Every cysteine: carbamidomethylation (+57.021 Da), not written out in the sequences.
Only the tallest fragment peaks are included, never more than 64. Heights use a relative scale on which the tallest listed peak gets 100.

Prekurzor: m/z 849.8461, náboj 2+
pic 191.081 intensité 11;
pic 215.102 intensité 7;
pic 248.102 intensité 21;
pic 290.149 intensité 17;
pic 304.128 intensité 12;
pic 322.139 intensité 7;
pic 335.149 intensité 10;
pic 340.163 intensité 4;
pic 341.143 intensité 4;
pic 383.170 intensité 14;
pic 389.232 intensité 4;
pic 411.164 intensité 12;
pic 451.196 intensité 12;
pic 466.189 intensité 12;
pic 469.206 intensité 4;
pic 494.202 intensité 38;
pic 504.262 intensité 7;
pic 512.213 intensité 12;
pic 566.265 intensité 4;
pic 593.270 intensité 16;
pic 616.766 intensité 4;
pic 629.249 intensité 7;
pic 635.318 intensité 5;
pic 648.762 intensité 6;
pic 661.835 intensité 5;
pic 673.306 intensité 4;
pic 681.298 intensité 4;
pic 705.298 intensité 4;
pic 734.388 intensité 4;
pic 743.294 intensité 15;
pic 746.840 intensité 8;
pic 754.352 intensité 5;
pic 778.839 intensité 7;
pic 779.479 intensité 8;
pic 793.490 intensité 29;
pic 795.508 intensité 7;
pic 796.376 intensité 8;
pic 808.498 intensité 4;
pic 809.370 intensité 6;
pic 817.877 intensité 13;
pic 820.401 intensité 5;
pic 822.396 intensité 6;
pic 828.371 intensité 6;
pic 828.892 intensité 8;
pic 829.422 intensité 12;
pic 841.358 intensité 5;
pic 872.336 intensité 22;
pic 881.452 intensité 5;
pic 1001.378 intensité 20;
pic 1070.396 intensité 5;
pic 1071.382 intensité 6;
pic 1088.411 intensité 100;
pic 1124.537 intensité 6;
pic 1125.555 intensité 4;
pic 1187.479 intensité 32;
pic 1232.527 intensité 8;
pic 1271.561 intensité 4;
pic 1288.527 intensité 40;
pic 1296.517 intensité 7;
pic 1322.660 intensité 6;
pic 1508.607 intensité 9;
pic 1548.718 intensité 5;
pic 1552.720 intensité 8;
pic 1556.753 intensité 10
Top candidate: [+43.0058]-FGYTVSEENYMCR (confidence 0.99)
Chemical formula: C72H103N19O25S2; Calculated monoisotopic mass: 1697.6814 Da; Bond coverage: 11 of 12; Protein: Glucosamine 6-phosphate N-acetyltransferase (GNPNAT1, Q96EK6); Species: Homo sapiens; Precursor neutral mass: 1697.678 Da; Residues the ladder does not order: C12-R13
Annotation:
pic 191.081 intensité 11 (b1);
pic 215.102 intensité 7 (n/a);
pic 248.102 intensité 21 (b2);
pic 290.149 intensité 17 (n/a);
pic 304.128 intensité 12 (internal GYT-18);
pic 322.139 intensité 7 (internal GYT);
pic 335.149 intensité 10 (y2);
pic 340.163 intensité 4 (n/a);
pic 341.143 intensité 4 (n/a);
pic 383.170 intensité 14 (a3);
pic 389.232 intensité 4 (n/a);
pic 411.164 intensité 12 (b3);
pic 451.196 intensité 12 (n/a);
pic 466.189 intensité 12 (y3);
pic 469.206 intensité 4 (n/a);
pic 494.202 intensité 38 (b4-18);
pic 504.262 intensité 7 (n/a);
pic 512.213 intensité 12 (b4);
pic 566.265 intensité 4 (n/a);
pic 593.270 intensité 16 (b5-18);
pic 616.766 intensité 4 (n/a);
pic 629.249 intensité 7 (y4);
pic 635.318 intensité 5 (n/a);
pic 648.762 intensité 6 (n/a);
pic 661.835 intensité 5 (n/a);
pic 673.306 intensité 4 (n/a);
pic 681.298 intensité 4 (n/a);
pic 705.298 intensité 4 (n/a);
pic 734.388 intensité 4 (n/a);
pic 743.294 intensité 15 (y5);
pic 746.840 intensité 8 (n/a);
pic 754.352 intensité 5 (n/a);
pic 778.839 intensité 7 (n/a);
pic 779.479 intensité 8 (n/a);
pic 793.490 intensité 29 (n/a);
pic 795.508 intensité 7 (n/a);
pic 796.376 intensité 8 (n/a);
pic 808.498 intensité 4 (n/a);
pic 809.370 intensité 6 (n/a);
pic 817.877 intensité 13 (n/a);
pic 820.401 intensité 5 (n/a);
pic 822.396 intensité 6 (n/a);
pic 828.371 intensité 6 (n/a);
pic 828.892 intensité 8 (n/a);
pic 829.422 intensité 12 (n/a);
pic 841.358 intensité 5 (n/a);
pic 872.336 intensité 22 (y6);
pic 881.452 intensité 5 (n/a);
pic 1001.378 intensité 20 (y7);
pic 1070.396 intensité 5 (y8-18);
pic 1071.382 intensité 6 (y8-17);
pic 1088.411 intensité 100 (y8);
pic 1124.537 intensité 6 (n/a);
pic 1125.555 intensité 4 (n/a);
pic 1187.479 intensité 32 (y9);
pic 1232.527 intensité 8 (n/a);
pic 1271.561 intensité 4 (n/a);
pic 1288.527 intensité 40 (y10);
pic 1296.517 intensité 7 (n/a);
pic 1322.660 intensité 6 (n/a);
pic 1508.607 intensité 9 (y12);
pic 1548.718 intensité 5 (n/a);
pic 1552.720 intensité 8 (n/a);
pic 1556.753 intensité 10 (n/a)

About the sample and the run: The specimen is from Homo sapiens. Sample conditions: strain: BT-474; material: cultured breast cancer cells; extract: full proteome, hydrophilic strong anion exchange fractionation; fraction: 21. The proteins had been digested by trypsin. Fragment ions were generated by HCD.